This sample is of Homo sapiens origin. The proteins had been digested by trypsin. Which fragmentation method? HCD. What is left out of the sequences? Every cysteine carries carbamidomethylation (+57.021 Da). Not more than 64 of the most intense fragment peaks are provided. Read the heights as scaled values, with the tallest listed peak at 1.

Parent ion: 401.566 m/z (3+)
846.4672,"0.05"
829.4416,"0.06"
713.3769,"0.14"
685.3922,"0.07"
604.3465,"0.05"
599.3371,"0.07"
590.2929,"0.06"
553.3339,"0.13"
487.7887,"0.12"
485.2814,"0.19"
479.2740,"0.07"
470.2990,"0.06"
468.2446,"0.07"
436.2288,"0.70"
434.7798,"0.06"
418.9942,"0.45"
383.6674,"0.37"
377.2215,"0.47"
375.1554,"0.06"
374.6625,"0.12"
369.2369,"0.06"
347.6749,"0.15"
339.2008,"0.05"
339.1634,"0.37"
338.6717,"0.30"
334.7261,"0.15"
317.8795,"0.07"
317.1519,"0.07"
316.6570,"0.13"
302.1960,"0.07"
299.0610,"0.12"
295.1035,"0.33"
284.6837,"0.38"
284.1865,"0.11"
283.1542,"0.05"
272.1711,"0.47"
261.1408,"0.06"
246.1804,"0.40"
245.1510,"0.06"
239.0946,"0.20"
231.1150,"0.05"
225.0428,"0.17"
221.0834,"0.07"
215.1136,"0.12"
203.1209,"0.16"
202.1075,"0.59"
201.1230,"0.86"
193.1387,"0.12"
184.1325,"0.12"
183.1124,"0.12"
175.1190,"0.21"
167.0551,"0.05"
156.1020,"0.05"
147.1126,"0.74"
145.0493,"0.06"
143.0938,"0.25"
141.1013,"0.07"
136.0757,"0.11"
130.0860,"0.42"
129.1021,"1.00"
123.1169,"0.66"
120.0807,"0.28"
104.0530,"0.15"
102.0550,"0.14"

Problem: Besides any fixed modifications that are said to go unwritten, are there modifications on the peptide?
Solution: No, none to report.

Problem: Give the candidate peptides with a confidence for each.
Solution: DLKLENIMVK (99%)

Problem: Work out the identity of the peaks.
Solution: Imm-E (102.06), Imm-M (104.05), y1-H2O (129.10), y1-NH3 (130.09), y1 (147.11), a2 (201.12), y2 (246.18), b3-H2O (339.20), y3 (377.22), b4 (470.30), y8-NH3²⁺ (479.27), y8²⁺ (487.79), b5 (599.34), y5 (604.35), b6 (713.38), y7-NH3 (829.44), y7 (846.47)